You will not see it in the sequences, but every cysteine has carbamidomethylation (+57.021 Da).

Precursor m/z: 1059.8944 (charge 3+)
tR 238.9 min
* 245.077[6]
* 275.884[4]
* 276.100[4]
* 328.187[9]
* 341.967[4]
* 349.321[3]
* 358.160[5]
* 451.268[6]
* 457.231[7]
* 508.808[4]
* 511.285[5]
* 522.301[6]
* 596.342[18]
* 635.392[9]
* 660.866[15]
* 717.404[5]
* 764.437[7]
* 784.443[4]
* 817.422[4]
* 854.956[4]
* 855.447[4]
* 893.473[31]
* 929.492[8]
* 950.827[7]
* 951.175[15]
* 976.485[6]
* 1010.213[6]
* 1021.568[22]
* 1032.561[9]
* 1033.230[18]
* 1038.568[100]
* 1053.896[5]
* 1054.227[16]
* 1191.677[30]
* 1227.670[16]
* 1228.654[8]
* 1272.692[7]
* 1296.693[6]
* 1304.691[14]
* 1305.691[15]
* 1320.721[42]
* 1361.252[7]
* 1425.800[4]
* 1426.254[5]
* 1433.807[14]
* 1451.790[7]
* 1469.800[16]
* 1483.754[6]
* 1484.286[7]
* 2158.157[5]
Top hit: VLDELTLARTDLEM(+15.99)QIEGLKEELAYLR
Certainty: very high
Modified residues: oxidation on M14; Chemical formula: C139H233N35O47S; Monoisotopic mass: 3176.6639 Da; Explained intensity: 76%; Bonds covered: 15 of 26; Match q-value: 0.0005; From protein: Keratin, type I cytoskeletal 16 (KRT16, P08779); Location: 226-252; Organism: Homo sapiens; Measured neutral mass: 3176.661 Da; Residues whose order the peaks leave open: V1-D3, T6-L7, A8-D11, L12-E13, M14-Q15, G18-L19, Y25-R27
Peak annotations: p-CH4SO^3+ = 1038.568 | y11 = 1320.721 | y7 = 893.473 | y10 = 1191.677 | y8 = 1021.568 | y10^2+ = 596.342 | b13 = 1469.800 | p-NH3^3+ = 1054.227 | b11 = 1227.670 | y11^2+ = 660.866 | y12 = 1433.807 | y22^2+ = 1304.691 | y5 = 635.392 | b3 = 328.187 | b16^2+ = 929.492 | b13-H2O = 1451.790 | b4 = 457.231 | y22-CH4SO^2+ = 1272.692 | y23^2+ = 1361.252 | y6 = 764.437 | y3 = 451.268 | y4 = 522.301 | DE internal = 245.077 | y8^2+ = 511.285 | LDE internal = 358.160 | p-H2O^3+ = 1053.896 | y12^2+ = 717.404 | y14^2+ = 854.956 | b7 = 784.443 | M(+15.99)Q internal = 276.100

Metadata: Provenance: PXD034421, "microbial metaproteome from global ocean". This one is from Escherichia coli. Seawater filtered to >0.8, 0.2-0.8 and <0.2 µm fractions; urea/thiourea lysis, bead-beating, FASP trypsin digestion, C18 desalting; 90 min nanoLC gradient, Q Exactive, DDA. Sample conditions: material: seawater plankton. Digestion was done with trypsin. Spectra were acquired on Q Exactive.